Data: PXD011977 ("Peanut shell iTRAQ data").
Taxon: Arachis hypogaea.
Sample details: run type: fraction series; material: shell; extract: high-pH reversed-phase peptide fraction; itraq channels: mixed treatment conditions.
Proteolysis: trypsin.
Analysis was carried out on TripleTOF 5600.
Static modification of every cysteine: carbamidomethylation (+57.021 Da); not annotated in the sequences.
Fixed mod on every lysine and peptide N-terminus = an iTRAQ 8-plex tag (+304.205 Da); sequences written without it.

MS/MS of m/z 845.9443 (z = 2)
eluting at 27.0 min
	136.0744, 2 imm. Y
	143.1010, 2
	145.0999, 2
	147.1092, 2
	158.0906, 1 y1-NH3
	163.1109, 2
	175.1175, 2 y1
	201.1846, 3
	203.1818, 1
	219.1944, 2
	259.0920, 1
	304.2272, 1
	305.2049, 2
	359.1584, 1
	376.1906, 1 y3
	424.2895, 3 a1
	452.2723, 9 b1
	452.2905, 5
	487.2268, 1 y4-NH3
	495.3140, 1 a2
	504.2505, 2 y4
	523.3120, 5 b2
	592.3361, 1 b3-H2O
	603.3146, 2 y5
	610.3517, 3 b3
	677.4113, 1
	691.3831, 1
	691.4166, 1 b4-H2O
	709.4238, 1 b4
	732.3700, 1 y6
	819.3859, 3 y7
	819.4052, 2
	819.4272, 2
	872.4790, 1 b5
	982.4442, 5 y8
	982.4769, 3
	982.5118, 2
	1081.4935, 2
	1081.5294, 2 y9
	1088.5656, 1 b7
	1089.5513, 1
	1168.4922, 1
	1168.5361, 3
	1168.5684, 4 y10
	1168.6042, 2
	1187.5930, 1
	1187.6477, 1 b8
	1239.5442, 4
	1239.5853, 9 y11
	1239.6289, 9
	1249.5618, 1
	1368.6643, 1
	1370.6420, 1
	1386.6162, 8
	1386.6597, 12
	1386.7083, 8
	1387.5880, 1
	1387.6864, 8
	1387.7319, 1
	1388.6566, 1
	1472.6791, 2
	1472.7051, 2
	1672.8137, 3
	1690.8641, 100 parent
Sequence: FASVYSEVQNSR
Certainty: 0.99
Modified residues: only the fixed ones
Molecular formula: C67[13C]7H115N20[15N]O24
Error: +6.6 ppm
Matched intensity: 60%
Measured neutral mass: 1689.874 Da
Stretches of unproven order: N10-S11